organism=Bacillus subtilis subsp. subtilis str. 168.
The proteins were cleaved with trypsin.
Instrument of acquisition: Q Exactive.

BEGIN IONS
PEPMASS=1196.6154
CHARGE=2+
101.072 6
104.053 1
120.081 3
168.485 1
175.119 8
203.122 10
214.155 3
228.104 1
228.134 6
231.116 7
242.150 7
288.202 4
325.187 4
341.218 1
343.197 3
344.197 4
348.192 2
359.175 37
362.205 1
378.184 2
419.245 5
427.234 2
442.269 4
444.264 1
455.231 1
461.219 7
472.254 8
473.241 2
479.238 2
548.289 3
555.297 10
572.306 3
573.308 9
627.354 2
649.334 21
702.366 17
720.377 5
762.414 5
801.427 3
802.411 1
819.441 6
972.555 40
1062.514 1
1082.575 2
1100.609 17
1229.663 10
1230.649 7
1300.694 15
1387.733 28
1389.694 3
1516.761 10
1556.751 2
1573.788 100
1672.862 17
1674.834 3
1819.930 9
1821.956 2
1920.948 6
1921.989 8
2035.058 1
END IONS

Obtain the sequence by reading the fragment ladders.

The neutral mass calculated from the precursor m/z 1196.6154 and charge 2+ is 2391.216 Da.

y ladder (C-terminus first), start = water + proton (19.018):
y1 175.119: +156.101 = R
y2 288.202: +113.083 = L/I
y3 419.245: +131.043 = M
y4 548.289: +129.044 = E
y5 649.334: +101.045 = T
y6 762.414: +113.080 = L/I
y8 972.555: +210.141 = possibly L/I + P (order not shown)
y9 1100.609: +128.054 = Q
y10 1229.663: +129.054 = E
y11 1300.694: +71.031 = A
y12 1387.733: +87.039 = S
y13 1516.761: +129.028 = E
y14 1573.788: +57.027 = G
y15 1672.862: +99.074 = V
y16 1819.930: +147.068 = F
From the final y ion to the full peptide (MH+): 572.29 = residues not identified by this step

b series from the N-terminal end, starting value H+ (1.007):
b2 231.116: +230.109 = possibly E + T, or M + V (order not shown)
b3 359.175: +128.059 = Q
b4 472.254: +113.079 = L/I
b5 573.308: +101.054 = T
b6 720.377: +147.069 = F
b7 819.441: +99.064 = V

Result: (230.109 Da)QLTFVGESAEQ(210.141 Da)LTEMLR, incomplete where a mass is shown. Leu and Ile weigh the same, so both are written L.

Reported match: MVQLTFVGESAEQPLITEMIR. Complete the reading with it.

Gap 230.109 -> MV (230.109)
Gap 210.141 -> PL (210.137)
The peptide's calculated mass is 2391.218 Da.

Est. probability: 0.99
Fragment matches:
y1: 175.119
y2: 288.202
y3: 419.245
y4: 548.289
y5: 649.334
y6: 762.414
y8: 972.555
y9: 1100.609
y10: 1229.663
y11: 1300.694
y12: 1387.733
y13: 1516.761
y14: 1573.788
y15: 1672.862
y16: 1819.930
y17: 1920.948
b2: 231.116
b3: 359.175
b4: 472.254
b5: 573.308
b6: 720.377
b7: 819.441
y14-NH3: 1556.751
b4-NH3: 455.231
b5-H2O: 555.297
b6-H2O: 702.366
b7-H2O: 801.427
b7-NH3: 802.411
a2: 203.122
a4: 444.264
int QL-CO: 214.155
int VQ: 228.134
int QL: 242.150
int QLT-H2O: 325.187
int VQL: 341.218
int QLT: 343.197
int LTF-H2O: 344.197
int TFV: 348.192
int LTF: 362.205
int VQLT: 442.269
imm. Q: 101.072
imm. M: 104.053
imm. F: 120.081